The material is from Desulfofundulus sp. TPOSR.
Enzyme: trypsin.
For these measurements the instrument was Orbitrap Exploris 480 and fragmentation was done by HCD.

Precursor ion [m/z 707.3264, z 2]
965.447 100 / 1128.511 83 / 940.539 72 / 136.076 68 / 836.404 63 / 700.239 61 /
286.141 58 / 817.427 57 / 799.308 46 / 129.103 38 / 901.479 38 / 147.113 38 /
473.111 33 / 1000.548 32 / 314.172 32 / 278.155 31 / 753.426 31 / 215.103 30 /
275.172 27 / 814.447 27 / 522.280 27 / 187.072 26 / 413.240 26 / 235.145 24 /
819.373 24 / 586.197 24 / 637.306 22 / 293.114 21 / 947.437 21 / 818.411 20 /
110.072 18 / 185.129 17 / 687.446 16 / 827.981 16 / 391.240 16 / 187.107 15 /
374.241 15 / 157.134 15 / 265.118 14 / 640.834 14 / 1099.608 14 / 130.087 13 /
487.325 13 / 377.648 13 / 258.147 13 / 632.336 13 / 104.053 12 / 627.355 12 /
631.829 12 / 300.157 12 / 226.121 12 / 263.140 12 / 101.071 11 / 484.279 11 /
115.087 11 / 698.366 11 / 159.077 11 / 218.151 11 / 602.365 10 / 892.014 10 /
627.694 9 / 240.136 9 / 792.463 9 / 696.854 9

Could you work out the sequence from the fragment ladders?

Precursor (2+) at m/z 707.3264: neutral mass 1412.638 Da.

The y series is read from the C-terminus and starts from water plus a proton (19.018):
y1 147.113: +128.095 = K
y2 278.155: +131.042 = M
y3 391.240: +113.085 = L/I
y4 522.280: +131.040 = M
y5 637.306: +115.026 = D
y7 836.404: +199.098 = maybe A + Q; order not shown
y8 965.447: +129.043 = E
y9 1128.511: +163.064 = Y
Taking the last y ion from MH+ leaves 285.13 = maybe E + R, or V + W; order not shown

b ions, from the N-terminus, starting at a proton (1.007):
b? 187.072: +186.065 = maybe W, or A + D, or E + G; order not shown
b? 286.141: +99.069 = V

Reading, N- to C-terminus: (186.065 Da)VYE(199.098 Da)DMLMK (unresolved stretches are given as masses). I and L are not distinguished.

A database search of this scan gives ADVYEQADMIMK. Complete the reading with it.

186.065 = AD (calculated 186.064)
199.098 = QA (calculated 199.096)
Total: 1412.632 Da calculated, 1412.638 Da from the precursor.

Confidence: near certain
Assignments: immonium Q (101.071), immonium M (104.053), y1-H2O (129.103), y1-NH3 (130.087), immonium Y (136.076), y1 (147.113), a2 (159.077), b2 (187.072), a3 (258.147), y2 (278.155), b3 (286.141), y3 (391.240), y4 (522.280), y5 (637.306), y7-NH3 (819.373), y7 (836.404), y8-H2O (947.437), y8 (965.447), y9 (1128.511)